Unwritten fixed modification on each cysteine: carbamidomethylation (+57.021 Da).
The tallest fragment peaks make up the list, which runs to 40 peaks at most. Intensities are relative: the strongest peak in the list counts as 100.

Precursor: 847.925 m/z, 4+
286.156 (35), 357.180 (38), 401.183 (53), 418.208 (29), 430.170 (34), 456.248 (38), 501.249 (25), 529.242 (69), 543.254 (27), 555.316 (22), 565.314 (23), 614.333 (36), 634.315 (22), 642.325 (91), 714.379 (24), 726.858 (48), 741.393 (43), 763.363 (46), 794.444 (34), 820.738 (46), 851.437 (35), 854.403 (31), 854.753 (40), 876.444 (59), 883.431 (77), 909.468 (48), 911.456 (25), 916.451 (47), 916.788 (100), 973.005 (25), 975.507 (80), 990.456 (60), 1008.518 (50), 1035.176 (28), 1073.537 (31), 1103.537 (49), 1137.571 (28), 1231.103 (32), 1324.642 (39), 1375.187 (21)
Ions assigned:
916.788 → y_25(3+) isotope
642.325 → b_5
883.431 → y_24(3+)
529.242 → b_4
401.183 → b_3
1103.537 → b_20-H2O(2+)
916.451 → y_25(3+)
820.738 → y_22(3+)
741.393 → b_6
1324.642 → y_24(2+)
357.180 → DQI internal
456.248 → DQIV internal
614.333 → a_5
851.437 → y_7
286.156 → b_2
430.170 → WDQ internal
1073.537 → y_19(2+)
1035.176 → y_28(3+)
1137.571 → y_20(2+)
543.254 → WDQI internal
501.249 → a_4
911.456 → b_8-H2O
714.379 → y_6
Ranking:
1) VWDQIVSTGEQMADIHQTIASNLHDNIQPK (90%)
Calculated monoisotopic mass: 3387.6518 Da
Precursor neutral mass: 3387.671 Da
Order not shown by the fragments: V1-W2, S7-T8, G9-E10, M12-L23, D25-K30
Likely also present: GPIAIDQVDPQGNFIVIENAGSTGK/3 at m/z 847.44, with y_7 634.315, y_8 763.363, b_8 794.444, y_9 876.444, b_9 909.468, y_10 975.507

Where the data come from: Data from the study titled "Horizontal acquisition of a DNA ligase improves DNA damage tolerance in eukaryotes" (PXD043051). Sample species: Adineta vaga. Conditions of this sample: material: whole animal soluble protein extract. Proteolysis: trypsin. Instrument: timsTOF Pro.